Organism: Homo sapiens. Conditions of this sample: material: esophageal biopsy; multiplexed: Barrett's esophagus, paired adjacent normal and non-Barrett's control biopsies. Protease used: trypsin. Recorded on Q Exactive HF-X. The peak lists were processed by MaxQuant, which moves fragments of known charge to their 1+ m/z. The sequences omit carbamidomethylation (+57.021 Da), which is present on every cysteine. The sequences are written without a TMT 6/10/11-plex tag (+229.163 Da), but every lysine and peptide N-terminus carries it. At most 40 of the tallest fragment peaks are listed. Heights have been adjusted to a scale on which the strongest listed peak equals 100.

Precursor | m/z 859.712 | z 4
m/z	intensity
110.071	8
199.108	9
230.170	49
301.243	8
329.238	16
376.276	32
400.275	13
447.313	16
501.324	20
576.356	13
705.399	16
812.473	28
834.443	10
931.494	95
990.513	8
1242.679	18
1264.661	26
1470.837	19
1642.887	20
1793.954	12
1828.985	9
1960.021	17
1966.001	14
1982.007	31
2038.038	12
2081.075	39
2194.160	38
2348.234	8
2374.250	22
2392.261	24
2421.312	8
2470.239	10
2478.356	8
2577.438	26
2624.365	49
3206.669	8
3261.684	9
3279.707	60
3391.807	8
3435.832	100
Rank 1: no reliable match
Measured neutral mass: 3434.819 Da